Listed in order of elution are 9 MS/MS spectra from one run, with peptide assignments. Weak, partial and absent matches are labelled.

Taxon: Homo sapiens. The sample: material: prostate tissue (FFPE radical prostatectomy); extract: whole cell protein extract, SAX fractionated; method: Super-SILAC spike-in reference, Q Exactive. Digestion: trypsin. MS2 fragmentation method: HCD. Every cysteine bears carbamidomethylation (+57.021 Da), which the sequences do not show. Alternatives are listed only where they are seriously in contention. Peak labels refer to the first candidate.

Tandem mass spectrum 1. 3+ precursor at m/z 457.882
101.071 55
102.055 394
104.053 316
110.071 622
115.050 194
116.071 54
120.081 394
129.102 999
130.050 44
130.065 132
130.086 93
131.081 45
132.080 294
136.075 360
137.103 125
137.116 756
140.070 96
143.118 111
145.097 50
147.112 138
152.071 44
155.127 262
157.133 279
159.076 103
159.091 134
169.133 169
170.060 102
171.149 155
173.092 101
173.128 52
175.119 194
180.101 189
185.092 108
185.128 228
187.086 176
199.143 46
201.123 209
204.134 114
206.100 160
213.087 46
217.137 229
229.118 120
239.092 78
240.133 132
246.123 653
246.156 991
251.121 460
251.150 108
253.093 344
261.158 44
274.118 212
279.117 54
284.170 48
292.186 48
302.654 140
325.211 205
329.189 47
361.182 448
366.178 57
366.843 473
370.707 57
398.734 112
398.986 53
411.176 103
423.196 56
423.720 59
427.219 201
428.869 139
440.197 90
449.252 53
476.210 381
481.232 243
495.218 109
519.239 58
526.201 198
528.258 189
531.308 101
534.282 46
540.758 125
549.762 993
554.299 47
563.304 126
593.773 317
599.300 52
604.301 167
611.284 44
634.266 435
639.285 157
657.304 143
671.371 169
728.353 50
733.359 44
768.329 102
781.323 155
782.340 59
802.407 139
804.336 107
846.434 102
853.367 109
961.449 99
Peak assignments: 102.055 -> immonium E; 110.071 -> immonium H; 159.091 -> immonium W; 175.119 -> y1; 246.123 -> a2; 246.156 -> y2; 274.118 -> b2; 302.654 -> y5(2+); 361.182 -> y3; 366.178 -> int(HDI); 366.843 -> y9(3+); 411.176 -> b3; 423.720 -> y7(2+); 428.869 -> y10(3+); 440.197 -> b7-NH3(2+); 476.210 -> y4; 481.232 -> y8(2+); 495.218 -> int(HDIE); 526.201 -> b4; 540.758 -> y9-H2O(2+); 549.762 -> y9(2+); 604.301 -> y5; 639.285 -> b5; 768.329 -> b6; 846.434 -> y7; 961.449 -> y8
Possible sequences: {"SWHDIEKDN(deam)AR": "secure, 99%"}
PTMs: deamidation on N9
Intensity explained: 39%

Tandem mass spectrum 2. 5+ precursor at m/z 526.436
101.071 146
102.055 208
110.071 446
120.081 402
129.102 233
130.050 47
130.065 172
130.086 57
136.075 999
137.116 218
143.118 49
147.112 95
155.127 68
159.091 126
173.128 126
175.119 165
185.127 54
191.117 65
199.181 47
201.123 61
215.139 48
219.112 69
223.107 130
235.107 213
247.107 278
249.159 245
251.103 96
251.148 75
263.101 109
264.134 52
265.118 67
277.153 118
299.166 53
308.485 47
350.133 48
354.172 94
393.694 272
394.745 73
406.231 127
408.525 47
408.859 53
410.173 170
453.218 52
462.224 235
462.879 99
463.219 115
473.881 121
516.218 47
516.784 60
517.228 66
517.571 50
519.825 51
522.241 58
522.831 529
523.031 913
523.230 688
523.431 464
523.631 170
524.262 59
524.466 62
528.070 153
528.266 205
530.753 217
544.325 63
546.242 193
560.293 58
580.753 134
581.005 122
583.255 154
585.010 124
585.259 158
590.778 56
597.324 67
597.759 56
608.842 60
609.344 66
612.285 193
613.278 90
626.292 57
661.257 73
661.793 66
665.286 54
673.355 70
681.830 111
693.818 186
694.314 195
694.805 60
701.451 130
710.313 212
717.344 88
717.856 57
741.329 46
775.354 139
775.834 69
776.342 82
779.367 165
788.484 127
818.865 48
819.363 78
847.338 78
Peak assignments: 101.071 -> immonium Q; 102.055 -> a1; 110.071 -> immonium H; 136.075 -> immonium Y; 159.091 -> immonium W; 175.119 -> y1; 265.118 -> a2; 308.485 -> y7(3+); 354.172 -> y8(3+); 393.694 -> y6(2+); 408.525 -> y9(3+); 408.859 -> y9(3+) 13C; 453.218 -> y7-H2O(2+); 462.224 -> y7(2+); 462.879 -> y10(3+); 517.228 -> y11(3+); 522.241 -> y8-NH3(2+); 522.831 -> p-H2O(5+); 523.031 -> p-NH3(5+); 523.230 -> p-NH3(5+) 13C; 523.431 -> p-NH3(5+) 13C2; 523.631 -> p-NH3(5+) 13C3; 530.753 -> y8(2+); 546.242 -> y12(3+); 612.285 -> y9(2+); 661.257 -> b5-NH3; 693.818 -> y10(2+); 694.314 -> y10(2+) 13C; 741.329 -> y16(3+); 775.354 -> y11(2+); 818.865 -> y12(2+); 819.363 -> y12(2+) 13C; 847.338 -> b6-NH3
Possible sequences: {"Q(deam)YNRDWQSYYYHHPQDRDR": "uncertain, 50%", "QYN(deam)RDWQSYYYHHPQDRDR": "uncertain, 45%"}
The site of the modification is ambiguous.

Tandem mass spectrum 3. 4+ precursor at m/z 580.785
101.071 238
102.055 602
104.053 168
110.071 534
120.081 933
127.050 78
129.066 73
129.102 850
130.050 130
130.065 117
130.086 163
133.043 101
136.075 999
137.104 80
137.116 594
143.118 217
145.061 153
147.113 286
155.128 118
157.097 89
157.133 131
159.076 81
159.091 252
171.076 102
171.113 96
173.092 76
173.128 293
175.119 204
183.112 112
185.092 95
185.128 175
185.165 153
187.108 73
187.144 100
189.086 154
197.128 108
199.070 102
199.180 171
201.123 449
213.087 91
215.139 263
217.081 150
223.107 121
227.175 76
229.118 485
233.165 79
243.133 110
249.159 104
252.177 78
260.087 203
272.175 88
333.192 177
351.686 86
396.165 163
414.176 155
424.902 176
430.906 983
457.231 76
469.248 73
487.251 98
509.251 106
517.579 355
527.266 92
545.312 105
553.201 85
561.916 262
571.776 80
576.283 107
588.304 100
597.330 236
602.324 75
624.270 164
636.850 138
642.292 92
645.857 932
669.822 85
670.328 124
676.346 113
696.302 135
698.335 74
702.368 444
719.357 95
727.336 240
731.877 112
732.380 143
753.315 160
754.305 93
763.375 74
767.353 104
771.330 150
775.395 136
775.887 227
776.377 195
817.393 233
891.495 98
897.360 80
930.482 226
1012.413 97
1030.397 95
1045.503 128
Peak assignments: 102.055 -> a1; 110.071 -> immonium H; 120.081 -> immonium F; 129.102 -> y1-H2O; 130.086 -> y1-NH3; 147.113 -> y1; 159.091 -> immonium W; 260.087 -> int(SGD); 333.192 -> y2; 396.165 -> b3-H2O; 414.176 -> b3; 430.906 -> y11(3+); 469.248 -> y12(3+); 487.251 -> int(PSSKS); 509.251 -> b4-H2O; 527.266 -> b4; 576.283 -> p-H2O(4+); 597.330 -> y10(2+); 636.850 -> y11-H2O(2+); 642.292 -> b5; 645.857 -> y11(2+); 731.877 -> y13(2+); 732.380 -> y13(2+) 13C; 753.315 -> b6-H2O; 754.305 -> b6-NH3; 771.330 -> b6; 775.395 -> y14(2+); 891.495 -> y7
Possible sequences: {"EFHLN(deam)ESGDPSSKSTEIKWK": "secure, 99%"}
PTMs: deamidation on N5
Intensity explained: 41%

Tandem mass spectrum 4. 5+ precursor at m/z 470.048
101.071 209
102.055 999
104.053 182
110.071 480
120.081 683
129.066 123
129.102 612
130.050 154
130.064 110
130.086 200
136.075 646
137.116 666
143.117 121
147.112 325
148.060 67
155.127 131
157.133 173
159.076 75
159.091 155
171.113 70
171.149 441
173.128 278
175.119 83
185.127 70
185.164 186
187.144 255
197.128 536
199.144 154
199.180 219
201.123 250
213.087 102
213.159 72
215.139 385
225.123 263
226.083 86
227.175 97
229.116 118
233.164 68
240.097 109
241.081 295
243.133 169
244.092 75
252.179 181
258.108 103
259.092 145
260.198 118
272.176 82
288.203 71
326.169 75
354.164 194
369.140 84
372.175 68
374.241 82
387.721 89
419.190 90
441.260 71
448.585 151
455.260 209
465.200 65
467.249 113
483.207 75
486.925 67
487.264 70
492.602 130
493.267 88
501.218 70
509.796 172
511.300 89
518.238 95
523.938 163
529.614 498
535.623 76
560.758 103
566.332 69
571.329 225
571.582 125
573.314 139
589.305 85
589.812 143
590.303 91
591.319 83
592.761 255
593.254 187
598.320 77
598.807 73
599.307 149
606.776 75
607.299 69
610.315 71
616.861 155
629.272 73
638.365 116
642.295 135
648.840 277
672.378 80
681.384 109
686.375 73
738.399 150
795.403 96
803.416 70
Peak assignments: 101.071 -> immonium Q; 102.055 -> a1; 110.071 -> immonium H; 129.102 -> y1-H2O; 130.086 -> y1-NH3; 147.112 -> y1; 215.139 -> a2; 225.123 -> b2-H2O; 243.133 -> b2; 260.198 -> y2; 354.164 -> b3-H2O; 372.175 -> b3; 374.241 -> y3; 441.260 -> y7(2+); 483.207 -> b4-H2O; 492.602 -> y12(3+); 501.218 -> b4; 509.796 -> y8(2+); 511.300 -> y4; 535.623 -> y13(3+); 566.332 -> y9(2+); 573.314 -> y14(3+); 616.861 -> y10(2+); 629.272 -> b5; 672.378 -> y11-H2O(2+); 681.384 -> y11(2+); 738.399 -> y12(2+)
Possible sequences: {"ELEEQLENETLHKEIHNLK": "secure, 99%"}
PTMs: none
Intensity explained: 32%

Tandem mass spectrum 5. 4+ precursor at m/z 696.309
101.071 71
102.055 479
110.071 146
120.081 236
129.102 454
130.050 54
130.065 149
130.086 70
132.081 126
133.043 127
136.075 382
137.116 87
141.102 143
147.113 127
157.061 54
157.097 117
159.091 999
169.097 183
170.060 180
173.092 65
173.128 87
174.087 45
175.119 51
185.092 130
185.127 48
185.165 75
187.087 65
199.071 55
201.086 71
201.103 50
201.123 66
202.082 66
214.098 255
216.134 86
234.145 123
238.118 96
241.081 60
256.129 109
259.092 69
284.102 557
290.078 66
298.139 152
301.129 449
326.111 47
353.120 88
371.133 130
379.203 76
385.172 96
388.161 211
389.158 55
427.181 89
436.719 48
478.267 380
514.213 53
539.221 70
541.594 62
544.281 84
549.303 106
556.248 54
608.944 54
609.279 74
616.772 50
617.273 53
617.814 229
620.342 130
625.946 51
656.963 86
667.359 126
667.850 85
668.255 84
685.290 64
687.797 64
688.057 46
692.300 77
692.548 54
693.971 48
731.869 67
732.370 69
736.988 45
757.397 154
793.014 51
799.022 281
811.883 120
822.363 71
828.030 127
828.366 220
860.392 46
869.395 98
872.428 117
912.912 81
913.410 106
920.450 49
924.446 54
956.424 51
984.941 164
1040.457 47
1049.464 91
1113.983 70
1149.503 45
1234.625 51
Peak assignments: 102.055 -> immonium E; 110.071 -> immonium H; 120.081 -> immonium F; 129.102 -> y1-H2O; 130.086 -> y1-NH3; 133.043 -> immonium C(cam); 141.102 -> int(PA-CO); 147.113 -> y1; 157.097 -> int(SP-CO); 159.091 -> immonium W; 169.097 -> int(PA); 173.092 -> int(AE-CO); 174.087 -> int(NS-CO); 185.092 -> int(SP); 201.086 -> int(AE); 202.082 -> int(NS); 216.134 -> y2-H2O; 234.145 -> y2; 238.118 -> int(SPA-H2O); 241.081 -> int(EE-H2O); 256.129 -> int(SPA); 259.092 -> int(EE); 284.102 -> b2-NH3; 290.078 -> int(CE); 298.139 -> int(PAE); 301.129 -> b2; 371.133 -> b3-NH3; 379.203 -> y7(2+); 385.172 -> int(SPAE); 388.161 -> b3; 427.181 -> int(PAEE); 436.719 -> y8(2+); 478.267 -> y4; 539.221 -> b5-NH3; 541.594 -> y14(3+); 544.281 -> y10(2+); 549.303 -> y5; 556.248 -> b5; 608.944 -> y16(3+); 609.279 -> y16(3+) 13C; 617.814 -> y11(2+); 620.342 -> y6; 656.963 -> y18(3+); 685.290 -> b6; 731.869 -> y13(2+); 732.370 -> y13(2+) 13C; 757.397 -> y7; 799.022 -> y22(3+); 811.883 -> y14(2+); 828.030 -> y23(3+); 828.366 -> y23(3+) 13C; 860.392 -> y15-H2O(2+); 869.395 -> y15(2+); 872.428 -> y8; 912.912 -> y16(2+); 913.410 -> y16(2+) 13C; 956.424 -> y17(2+); 984.941 -> y18(2+); 1040.457 -> y19-H2O(2+); 1049.464 -> y19(2+); 1113.983 -> y20(2+); 1149.503 -> y21(2+); 1234.625 -> y11
Possible sequences: {"WNSPAEEGSSDCEVFSKN(deam)HAAPFSK": "secure, 99%"}
PTMs: deamidation on N18
Intensity explained: 75%

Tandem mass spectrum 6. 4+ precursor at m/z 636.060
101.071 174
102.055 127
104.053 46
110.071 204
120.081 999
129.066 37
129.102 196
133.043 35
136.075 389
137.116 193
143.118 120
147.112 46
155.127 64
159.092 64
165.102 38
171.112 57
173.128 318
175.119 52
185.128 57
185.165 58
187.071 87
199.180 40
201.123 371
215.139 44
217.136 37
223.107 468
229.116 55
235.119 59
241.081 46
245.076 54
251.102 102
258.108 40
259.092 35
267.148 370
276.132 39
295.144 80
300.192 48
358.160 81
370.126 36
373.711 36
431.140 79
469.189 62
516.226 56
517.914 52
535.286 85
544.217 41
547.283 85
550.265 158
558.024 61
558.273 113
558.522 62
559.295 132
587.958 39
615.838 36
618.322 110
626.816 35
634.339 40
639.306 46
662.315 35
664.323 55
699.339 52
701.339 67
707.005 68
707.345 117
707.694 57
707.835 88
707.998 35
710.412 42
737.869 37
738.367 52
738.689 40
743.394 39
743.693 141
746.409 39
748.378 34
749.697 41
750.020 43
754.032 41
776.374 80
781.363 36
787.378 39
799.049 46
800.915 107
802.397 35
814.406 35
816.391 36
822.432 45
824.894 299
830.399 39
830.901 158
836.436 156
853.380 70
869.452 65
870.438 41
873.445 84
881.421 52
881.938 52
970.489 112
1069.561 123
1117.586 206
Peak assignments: 101.071 -> immonium Q; 102.055 -> immonium E; 110.071 -> immonium H; 120.081 -> immonium F; 159.092 -> immonium W; 175.119 -> y1; 258.108 -> int(AGE); 267.148 -> a2; 295.144 -> b2; 358.160 -> int(EEV); 373.711 -> y7(2+); 517.914 -> y13(3+); 547.283 -> y5; 550.265 -> y14(3+); 587.958 -> y15(3+); 618.322 -> y6; 639.306 -> y11(2+); 707.005 -> y18(3+); 707.345 -> y18(3+) 13C; 707.835 -> y12(2+); 746.409 -> y7; 749.697 -> y19(3+); 776.374 -> y13(2+); 816.391 -> y14-NH3(2+); 824.894 -> y14(2+)
Possible sequences: {"FFQEEVIPHHSEWEKAGEVSR": "secure, 99%"}
PTMs: none
Intensity explained: 36%

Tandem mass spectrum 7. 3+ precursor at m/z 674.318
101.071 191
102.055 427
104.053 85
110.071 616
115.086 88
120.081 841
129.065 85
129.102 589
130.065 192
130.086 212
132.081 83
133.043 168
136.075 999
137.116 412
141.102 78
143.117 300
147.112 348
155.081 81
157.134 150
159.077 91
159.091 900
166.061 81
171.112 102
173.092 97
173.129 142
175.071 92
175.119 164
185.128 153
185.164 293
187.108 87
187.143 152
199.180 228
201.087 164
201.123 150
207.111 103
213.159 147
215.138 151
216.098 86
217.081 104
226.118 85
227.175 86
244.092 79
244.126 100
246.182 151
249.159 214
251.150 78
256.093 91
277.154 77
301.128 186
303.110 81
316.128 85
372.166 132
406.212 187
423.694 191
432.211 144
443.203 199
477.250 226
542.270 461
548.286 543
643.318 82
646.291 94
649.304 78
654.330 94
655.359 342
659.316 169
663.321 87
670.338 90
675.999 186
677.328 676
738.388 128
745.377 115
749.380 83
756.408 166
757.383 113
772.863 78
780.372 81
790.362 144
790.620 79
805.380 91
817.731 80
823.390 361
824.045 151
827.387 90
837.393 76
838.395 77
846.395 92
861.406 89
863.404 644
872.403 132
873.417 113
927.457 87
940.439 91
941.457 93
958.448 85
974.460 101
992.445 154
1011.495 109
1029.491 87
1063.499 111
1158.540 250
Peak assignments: 102.055 -> immonium E; 110.071 -> immonium H; 129.102 -> y1-H2O; 130.086 -> y1-NH3; 133.043 -> immonium C(cam); 136.075 -> immonium Y; 143.117 -> int(AV-CO); 147.112 -> y1; 159.077 -> int(SA); 159.091 -> immonium W; 171.112 -> int(AV); 173.092 -> int(AE-CO); 185.164 -> int(VL-CO); 187.143 -> int(LT-CO); 201.087 -> int(AE); 213.159 -> int(VL); 215.138 -> int(LT); 217.081 -> int(TN(deam)); 246.182 -> y2; 301.128 -> b2; 303.110 -> int(AAC); 316.128 -> int(EW); 372.166 -> b3; 406.212 -> y3; 423.694 -> y7-NH3(2+); 432.211 -> y7(2+); 443.203 -> b4; 477.250 -> y4; 542.270 -> b5; 548.286 -> y5; 655.359 -> b6; 659.316 -> y6-H2O; 677.328 -> y6; 738.388 -> b7-H2O; 756.408 -> b7; 772.863 -> b14(2+); 846.395 -> y7-NH3; 863.404 -> y7; 940.439 -> b9-H2O; 958.448 -> b9; 992.445 -> y8; 1011.495 -> b10-H2O; 1029.491 -> b10; 1063.499 -> y9; 1158.540 -> b11
Possible sequences: {"YHAAVLTN(deam)SAEWEAACVK": "secure, 99%"}
PTMs: deamidation on N8
Intensity explained: 62%

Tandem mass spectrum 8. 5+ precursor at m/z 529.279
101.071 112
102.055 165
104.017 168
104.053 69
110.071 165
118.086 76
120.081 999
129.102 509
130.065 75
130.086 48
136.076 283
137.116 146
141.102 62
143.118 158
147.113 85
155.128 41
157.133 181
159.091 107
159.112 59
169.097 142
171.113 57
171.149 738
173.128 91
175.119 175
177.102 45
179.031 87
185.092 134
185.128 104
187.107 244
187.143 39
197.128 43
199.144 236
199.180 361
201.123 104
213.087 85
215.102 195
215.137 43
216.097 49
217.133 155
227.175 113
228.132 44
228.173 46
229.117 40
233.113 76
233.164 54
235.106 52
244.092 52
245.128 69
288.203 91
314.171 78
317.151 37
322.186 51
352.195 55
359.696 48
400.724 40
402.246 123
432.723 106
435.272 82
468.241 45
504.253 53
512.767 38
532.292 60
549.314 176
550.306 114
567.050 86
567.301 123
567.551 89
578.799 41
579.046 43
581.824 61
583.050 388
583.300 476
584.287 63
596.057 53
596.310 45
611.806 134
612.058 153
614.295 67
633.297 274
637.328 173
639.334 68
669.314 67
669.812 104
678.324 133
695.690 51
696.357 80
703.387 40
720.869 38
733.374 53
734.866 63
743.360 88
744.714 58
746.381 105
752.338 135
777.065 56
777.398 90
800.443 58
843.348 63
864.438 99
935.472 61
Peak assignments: 104.053 -> immonium M; 120.081 -> immonium F; 136.076 -> immonium Y; 159.091 -> immonium W; 171.149 -> a2; 175.119 -> y1; 199.144 -> b2; 288.203 -> y2; 314.171 -> b3; 400.724 -> y7-CH4SO(2+); 402.246 -> y3; 432.723 -> y7(2+); 468.241 -> y8(2+); 532.292 -> y9(2+); 549.314 -> y4; 581.824 -> y10(2+); 639.334 -> y11(2+); 695.690 -> y17(3+); 703.387 -> y6-CH4SO; 720.869 -> y12(2+); 744.714 -> y18(3+); 777.065 -> y19(3+); 777.398 -> y19(3+) 13C; 800.443 -> y7-CH4SO; 864.438 -> y7; 935.472 -> y8
Possible sequences: {"VVDPFSKKDWYDVKAPAM(ox)FNIR": "secure, 99%"}
PTMs: oxidation on M18
Intensity explained: 33%

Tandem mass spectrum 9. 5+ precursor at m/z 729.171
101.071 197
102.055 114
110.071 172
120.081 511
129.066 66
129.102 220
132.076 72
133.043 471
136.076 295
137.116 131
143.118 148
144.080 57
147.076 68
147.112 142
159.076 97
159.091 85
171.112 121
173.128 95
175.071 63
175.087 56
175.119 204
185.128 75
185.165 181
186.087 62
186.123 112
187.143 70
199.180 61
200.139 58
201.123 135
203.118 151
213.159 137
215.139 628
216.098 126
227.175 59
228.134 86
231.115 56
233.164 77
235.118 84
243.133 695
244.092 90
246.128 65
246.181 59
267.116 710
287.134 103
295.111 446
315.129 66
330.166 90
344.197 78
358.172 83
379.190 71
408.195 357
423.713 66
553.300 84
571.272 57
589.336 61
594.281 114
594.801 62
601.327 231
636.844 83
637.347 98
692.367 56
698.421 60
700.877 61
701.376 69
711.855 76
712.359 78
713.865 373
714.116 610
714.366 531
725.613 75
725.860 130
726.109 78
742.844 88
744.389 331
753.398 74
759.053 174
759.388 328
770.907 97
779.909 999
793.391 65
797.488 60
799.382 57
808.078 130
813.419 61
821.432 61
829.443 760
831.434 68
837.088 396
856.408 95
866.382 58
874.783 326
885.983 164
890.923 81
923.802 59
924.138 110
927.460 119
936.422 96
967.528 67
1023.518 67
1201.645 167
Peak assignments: 101.071 -> immonium Q; 102.055 -> immonium E; 110.071 -> immonium H; 133.043 -> immonium C(cam); 136.076 -> immonium Y; 159.091 -> immonium W; 175.119 -> y1; 215.139 -> a2; 243.133 -> b2; 244.092 -> int(AN(deam)G); 287.134 -> int(ASQ); 330.166 -> b3; 358.172 -> int(ASQA); 553.300 -> y14(3+); 601.327 -> y9(2+); 636.844 -> y10(2+); 637.347 -> y10(2+) 13C; 692.367 -> y11-NH3(2+); 700.877 -> y11(2+); 701.376 -> y11(2+) 13C; 742.844 -> b15(2+); 744.389 -> y12(2+); 753.398 -> y5; 770.907 -> y13-H2O(2+); 779.909 -> y13(2+); 799.382 -> b16(2+); 829.443 -> y14(2+); 856.408 -> b17(2+); 885.983 -> y15(2+); 936.422 -> b18(2+); 967.528 -> y7; 1201.645 -> y9
Possible sequences: {"IESSSASLAN(deam)GHTLDLNCLVASQAPHTITWYKR": "favoured, 80%", "IESSSASLANGHTLDLN(deam)CLVASQAPHTITWYKR": "outside chance, 5%"}
The site of the modification is ambiguous.